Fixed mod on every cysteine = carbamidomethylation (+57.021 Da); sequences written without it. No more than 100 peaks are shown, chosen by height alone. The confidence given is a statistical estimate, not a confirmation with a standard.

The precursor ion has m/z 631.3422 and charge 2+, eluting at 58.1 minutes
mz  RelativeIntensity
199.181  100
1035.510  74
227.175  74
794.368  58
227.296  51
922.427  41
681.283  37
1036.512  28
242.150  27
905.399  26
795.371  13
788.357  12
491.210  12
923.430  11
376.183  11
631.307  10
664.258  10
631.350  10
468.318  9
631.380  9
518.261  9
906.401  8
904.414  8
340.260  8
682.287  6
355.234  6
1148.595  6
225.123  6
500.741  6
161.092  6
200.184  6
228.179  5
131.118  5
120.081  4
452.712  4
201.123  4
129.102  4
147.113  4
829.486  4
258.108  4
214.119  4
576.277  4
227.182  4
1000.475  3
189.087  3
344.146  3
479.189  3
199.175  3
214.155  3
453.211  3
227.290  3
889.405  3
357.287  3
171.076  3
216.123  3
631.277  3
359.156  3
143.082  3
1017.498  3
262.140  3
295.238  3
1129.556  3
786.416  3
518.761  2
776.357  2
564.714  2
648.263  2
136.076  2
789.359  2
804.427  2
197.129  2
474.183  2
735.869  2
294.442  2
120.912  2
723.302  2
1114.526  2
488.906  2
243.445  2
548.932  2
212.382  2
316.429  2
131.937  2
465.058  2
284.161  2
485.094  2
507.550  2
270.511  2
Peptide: LIIQIW[Trp->Kynurenin]DNDK (prob. 0.90)
Formula: C57H92N14O18 | Intensity explained: 73% | Bonds covered: 9 of 9 | Protein match: Myoferlin (MYOF, Q9NZM1) | Residues: 1883-1892 | Organism: Homo sapiens | Residues the ladder does not order: none
Interpreted peaks:
129.102	y1-H2O
147.113	y1
199.181	a2
200.184	a2 isotope
214.155	internal IQ-CO
227.175	b2
242.150	internal IQ
262.140	y2
340.260	b3
355.234	internal IIQ
359.156	y3-NH3
376.183	y3
452.712	y7-H2O++
453.211	y7-H2O++ isotope
468.318	b4
474.183	y4-NH3
491.210	y4
518.261	y8++
518.761	y8++ isotope
664.258	y5-NH3
681.283	y5
682.287	y5 isotope
776.357	y6-H2O
794.368	y6
795.371	y6 isotope
904.414	y7-H2O
905.399	y7-NH3
906.401	y7-NH3 isotope
922.427	y7
923.430	y7 isotope
1017.498	y8-H2O
1035.510	y8
1036.512	y8 isotope
1148.595	y9

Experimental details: organism=Homo sapiens. Peptides were generated by digestion with trypsin. Acquisition: HCD on Orbitrap Exploris 480.